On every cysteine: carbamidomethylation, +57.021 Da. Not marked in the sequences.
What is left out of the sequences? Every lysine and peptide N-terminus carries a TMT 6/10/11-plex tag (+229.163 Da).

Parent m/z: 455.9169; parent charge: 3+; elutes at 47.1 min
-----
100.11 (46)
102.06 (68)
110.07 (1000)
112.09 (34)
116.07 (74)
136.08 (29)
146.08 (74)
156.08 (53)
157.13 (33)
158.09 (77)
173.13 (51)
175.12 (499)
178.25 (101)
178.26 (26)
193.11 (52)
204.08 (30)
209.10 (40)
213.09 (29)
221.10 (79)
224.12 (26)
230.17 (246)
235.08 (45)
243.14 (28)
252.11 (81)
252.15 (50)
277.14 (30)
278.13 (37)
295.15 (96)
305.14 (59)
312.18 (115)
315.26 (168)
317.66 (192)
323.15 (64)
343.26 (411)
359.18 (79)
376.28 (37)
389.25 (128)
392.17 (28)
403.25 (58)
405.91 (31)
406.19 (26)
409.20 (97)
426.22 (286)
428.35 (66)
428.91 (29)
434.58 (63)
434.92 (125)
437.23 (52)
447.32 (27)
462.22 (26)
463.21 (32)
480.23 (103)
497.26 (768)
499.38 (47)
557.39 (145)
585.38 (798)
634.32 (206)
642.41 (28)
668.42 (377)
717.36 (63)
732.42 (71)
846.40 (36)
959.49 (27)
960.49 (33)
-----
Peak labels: 110.07 = H immonium, 112.09 = R-NH3 immonium, 158.09 = y(1)-NH3+, 175.12 = y(1)+, 209.10 = int. HA, 224.12 = int. NH-CO, 230.17 = tag ion, 243.14 = int. LQ(deam), 252.11 = int. NH, 295.15 = y(2)-NH3+, 312.18 = y(2)+, 315.26 = a(1)+, 317.66 = y(5)++, 323.15 = int. HAN, 343.26 = b(1)+, 409.20 = y(3)-NH3+, 426.22 = y(3)+, 428.35 = a(2)+, 434.58 = parent-CH4SO+++, 480.23 = y(4)-NH3+, 497.26 = y(4)+, 557.39 = a(3)+, 585.38 = b(3)+, 634.32 = y(5)+, 668.42 = b(4)-CH4SO+, 717.36 = y(6)-CH4SO+, 732.42 = b(4)+, 846.40 = y(7)-CH4SO+, 959.49 = y(8)-CH4SO+, 960.49 = y(8)-CH4SO+ M+1
Peptide call: ILQ(deam)M(ox)HANHR, probability 0.98
Modifications: deamidation on Q3 and oxidation on M4 | Elemental formula: C55[13C]4H97N18[15N]O16S | Mass error: +7.5 ppm | Explained intensity: 78% | Bonds covered: 7 of 8 | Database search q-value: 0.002 | Protein: Elongation factor G (fusA, B8G1W3)

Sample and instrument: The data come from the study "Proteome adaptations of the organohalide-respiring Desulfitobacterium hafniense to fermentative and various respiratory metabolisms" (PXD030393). Sample organism: Desulfitobacterium hafniense DCB-2. Digestion was done with trypsin. Setup: Orbitrap Fusion Lumos, HCD.